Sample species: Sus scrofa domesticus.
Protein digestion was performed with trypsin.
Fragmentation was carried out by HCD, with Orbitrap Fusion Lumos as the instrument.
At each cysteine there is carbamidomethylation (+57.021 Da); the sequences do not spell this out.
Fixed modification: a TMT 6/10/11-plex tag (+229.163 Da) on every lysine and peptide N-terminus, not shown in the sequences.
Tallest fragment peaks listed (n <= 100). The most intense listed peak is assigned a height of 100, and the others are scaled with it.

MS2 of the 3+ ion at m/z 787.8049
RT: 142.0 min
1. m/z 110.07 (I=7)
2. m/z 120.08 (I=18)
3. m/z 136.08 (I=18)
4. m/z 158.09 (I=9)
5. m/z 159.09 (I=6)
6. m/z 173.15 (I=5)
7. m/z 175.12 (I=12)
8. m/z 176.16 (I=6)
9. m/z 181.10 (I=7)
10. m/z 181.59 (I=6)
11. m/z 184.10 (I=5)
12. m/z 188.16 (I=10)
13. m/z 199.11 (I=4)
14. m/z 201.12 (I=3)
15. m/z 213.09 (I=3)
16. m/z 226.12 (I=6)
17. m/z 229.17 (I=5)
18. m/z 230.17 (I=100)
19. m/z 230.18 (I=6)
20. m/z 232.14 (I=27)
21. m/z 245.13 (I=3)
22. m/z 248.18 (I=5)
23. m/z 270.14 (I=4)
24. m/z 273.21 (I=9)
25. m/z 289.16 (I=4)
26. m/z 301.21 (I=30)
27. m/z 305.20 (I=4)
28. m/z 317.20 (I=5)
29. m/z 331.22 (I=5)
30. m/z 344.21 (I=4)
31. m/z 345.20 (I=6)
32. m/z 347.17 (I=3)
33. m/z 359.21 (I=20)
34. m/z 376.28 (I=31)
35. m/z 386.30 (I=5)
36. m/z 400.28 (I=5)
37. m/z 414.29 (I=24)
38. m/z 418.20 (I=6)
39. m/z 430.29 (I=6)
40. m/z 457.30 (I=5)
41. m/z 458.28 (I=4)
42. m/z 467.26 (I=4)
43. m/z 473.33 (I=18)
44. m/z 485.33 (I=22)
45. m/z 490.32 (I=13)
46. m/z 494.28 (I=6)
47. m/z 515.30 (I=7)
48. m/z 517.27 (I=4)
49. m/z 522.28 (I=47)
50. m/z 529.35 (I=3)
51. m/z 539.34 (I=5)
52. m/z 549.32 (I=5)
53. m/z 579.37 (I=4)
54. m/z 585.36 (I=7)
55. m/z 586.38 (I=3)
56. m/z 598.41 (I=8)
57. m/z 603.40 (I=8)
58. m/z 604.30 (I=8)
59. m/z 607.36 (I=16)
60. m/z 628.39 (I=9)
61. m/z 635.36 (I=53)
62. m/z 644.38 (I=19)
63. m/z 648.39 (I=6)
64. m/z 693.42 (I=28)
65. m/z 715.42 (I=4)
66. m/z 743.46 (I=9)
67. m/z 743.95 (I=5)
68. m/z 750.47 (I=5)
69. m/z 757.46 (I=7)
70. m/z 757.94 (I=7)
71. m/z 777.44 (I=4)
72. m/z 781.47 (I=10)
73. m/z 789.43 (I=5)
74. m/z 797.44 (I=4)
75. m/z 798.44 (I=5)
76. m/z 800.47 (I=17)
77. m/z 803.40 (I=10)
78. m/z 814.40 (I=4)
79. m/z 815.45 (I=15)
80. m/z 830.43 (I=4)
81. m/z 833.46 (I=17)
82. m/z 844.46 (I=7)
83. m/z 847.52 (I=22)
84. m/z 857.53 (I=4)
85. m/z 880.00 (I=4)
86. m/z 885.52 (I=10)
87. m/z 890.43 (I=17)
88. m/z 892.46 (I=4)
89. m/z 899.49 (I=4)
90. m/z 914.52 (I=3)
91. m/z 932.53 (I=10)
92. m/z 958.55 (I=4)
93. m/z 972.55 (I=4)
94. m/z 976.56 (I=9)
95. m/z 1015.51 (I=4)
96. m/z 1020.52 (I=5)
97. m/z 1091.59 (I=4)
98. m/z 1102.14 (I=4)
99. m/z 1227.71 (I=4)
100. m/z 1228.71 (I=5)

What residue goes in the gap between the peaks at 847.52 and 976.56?
gap=129.04; residue=glutamate (E); residue mass=129.04

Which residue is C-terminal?
The residue is lysine (K).

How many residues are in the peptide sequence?
It contains 15 residues.

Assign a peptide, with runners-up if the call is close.
1. ALALSDKLDEPFLNK (99%)

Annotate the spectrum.
120.08 Imm-F
230.17 whole tag
273.21 a1
301.21 b1
376.28 y1
386.30 a2
414.29 b2
485.33 b3
490.32 y2
579.37 b7^2+
586.38 y3-NH3
598.41 b4
603.40 y3
693.42 b9^2+
715.42 KLDE internal
750.47 y4
757.94 b10^2+
781.47 y9^2+
800.47 b6
847.52 y5
880.00 b12^2+
958.55 y6-H2O
976.56 y6
1091.59 y7

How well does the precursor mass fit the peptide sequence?
Theoretical m/z 787.8047; mass error +0.2 ppm.

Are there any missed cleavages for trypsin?
It contains 1, located after K7.

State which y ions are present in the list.
y1, y2, y3, y4, y5, y6, y7 and y9.

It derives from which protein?
Complement C3 (C3, P01025), residues 1193 to 1207; it is shared, with other genes numbering 5.